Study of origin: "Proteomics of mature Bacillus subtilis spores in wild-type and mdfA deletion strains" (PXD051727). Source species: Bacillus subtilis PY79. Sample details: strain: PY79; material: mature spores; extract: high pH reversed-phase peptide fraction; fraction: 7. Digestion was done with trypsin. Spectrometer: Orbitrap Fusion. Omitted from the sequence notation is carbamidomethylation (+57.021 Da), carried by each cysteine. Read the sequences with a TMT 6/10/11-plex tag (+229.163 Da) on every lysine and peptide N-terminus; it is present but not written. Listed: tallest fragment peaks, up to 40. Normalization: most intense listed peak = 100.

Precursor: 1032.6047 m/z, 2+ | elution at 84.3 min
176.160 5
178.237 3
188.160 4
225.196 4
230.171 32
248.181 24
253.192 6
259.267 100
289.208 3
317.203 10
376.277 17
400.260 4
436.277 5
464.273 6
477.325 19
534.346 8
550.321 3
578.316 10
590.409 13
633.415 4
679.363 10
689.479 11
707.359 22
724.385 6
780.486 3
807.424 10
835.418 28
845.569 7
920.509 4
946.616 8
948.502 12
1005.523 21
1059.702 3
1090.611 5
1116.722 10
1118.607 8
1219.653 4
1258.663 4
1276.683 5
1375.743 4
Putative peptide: SFNEQLGLTGVVLTK (99%)
Mods: only the fixed ones
Formula: C88[13C]8H160N20[15N]2O27
Matched intensity: 64%
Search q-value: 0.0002
Taxon: Bacillus subtilis
Neutral mass: 2063.195 Da
Residues whose order the peaks leave open: none
Annotated peaks: 230.171 = tag ion; 289.208 = a_1; 317.203 = b_1; 376.277 = y_1; 436.277 = a_2; 464.273 = b_2; 477.325 = y_2; 550.321 = a_3; 578.316 = b_3; 590.409 = y_3; 679.363 = a_4; 689.479 = y_4; 707.359 = b_4; 807.424 = a_5; 835.418 = b_5; 845.569 = y_6; 920.509 = a_6; 946.616 = y_7; 948.502 = b_6; 1005.523 = b_7; 1059.702 = y_8; 1090.611 = a_8; 1116.722 = y_9; 1118.607 = b_8; 1219.653 = b_9; 1258.663 = b_10-H2O; 1276.683 = b_10; 1375.743 = b_11